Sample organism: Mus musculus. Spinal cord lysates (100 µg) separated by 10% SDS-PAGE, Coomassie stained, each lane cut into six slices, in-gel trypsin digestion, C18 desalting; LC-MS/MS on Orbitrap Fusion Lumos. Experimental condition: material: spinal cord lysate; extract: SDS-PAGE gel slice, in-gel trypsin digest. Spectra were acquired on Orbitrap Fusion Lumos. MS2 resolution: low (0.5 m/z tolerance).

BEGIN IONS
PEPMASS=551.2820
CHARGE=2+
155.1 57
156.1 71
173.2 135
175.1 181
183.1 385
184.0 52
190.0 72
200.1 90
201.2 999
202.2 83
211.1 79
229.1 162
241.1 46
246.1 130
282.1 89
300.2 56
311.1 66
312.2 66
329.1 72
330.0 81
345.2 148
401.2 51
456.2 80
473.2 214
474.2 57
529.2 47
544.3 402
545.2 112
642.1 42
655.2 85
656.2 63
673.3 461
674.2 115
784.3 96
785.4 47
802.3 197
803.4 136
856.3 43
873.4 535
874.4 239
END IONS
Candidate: EVAEEAQVAR (90%)
Mods: none
Intensity explained: 73%
Bond coverage: 8 of 9
Order not shown by the fragments: E1-V2
Interpreted peaks:
- 175.1: y1
- 201.2: a2
- 211.1: b2-H2O
- 229.1: b2
- 246.1: y2
- 282.1: b3-H2O
- 300.2: b3
- 345.2: y3
- 401.2: a4
- 456.2: y4-NH3
- 473.2: y4
- 474.2: y4 isotope
- 544.3: y5
- 545.2: y5 isotope
- 655.2: y6-H2O
- 673.3: y6
- 674.2: y6 isotope
- 784.3: y7-H2O
- 802.3: y7
- 873.4: y8
- 874.4: y8 isotope